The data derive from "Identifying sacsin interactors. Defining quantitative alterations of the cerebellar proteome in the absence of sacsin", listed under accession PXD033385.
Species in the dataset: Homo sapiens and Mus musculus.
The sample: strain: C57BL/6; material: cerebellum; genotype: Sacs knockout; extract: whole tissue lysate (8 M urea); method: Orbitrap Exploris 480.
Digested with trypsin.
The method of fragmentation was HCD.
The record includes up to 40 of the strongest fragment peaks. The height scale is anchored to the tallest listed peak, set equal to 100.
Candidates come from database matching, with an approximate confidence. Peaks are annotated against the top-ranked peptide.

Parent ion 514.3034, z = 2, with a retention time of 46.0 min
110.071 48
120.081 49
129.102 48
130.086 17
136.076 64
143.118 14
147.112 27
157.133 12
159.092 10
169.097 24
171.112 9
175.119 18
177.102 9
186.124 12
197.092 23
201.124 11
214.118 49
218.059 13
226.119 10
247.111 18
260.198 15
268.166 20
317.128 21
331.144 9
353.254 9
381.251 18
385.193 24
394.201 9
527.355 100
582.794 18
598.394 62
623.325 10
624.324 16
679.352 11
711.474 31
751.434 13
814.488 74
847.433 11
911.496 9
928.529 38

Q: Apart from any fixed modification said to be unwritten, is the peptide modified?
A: None.

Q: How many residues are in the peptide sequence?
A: 10 amino acid residues.

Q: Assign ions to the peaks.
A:
m/z 147.112: y1 +K
m/z 260.198: y2 +I
m/z 527.355: y5 +PGL
m/z 598.394: y6 +A
m/z 711.474: y7 +L
m/z 814.488: y8 +C
m/z 928.529: y9 +N
m/z 214.118: b2 +VN
m/z 317.128: b3 +C
m/z 129.102: y1-18
m/z 130.086: y1-17
m/z 911.496: y9-17
m/z 197.092: b2-17
m/z 186.124: a2
m/z 143.118: GL-28 internal
m/z 169.097: AP internal
m/z 171.112: GL internal
m/z 218.059: NC internal
m/z 226.119: APG internal
m/z 268.166: PGL internal
m/z 331.144: NCL internal
m/z 381.251: PGLI internal
m/z 385.193: CLAP internal

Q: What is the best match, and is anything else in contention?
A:
- VNCLAPGLIK, 99%

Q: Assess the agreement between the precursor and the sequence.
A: +2.6 ppm, based on a calculated m/z of 514.3021.

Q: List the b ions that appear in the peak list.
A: b2 and b3.

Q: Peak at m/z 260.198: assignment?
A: m/z 260.198 is labelled y2, which refers to the last 2 residues (IK), charge 1+.

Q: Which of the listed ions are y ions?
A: y1, y2, y5, y6, y7, y8 and y9.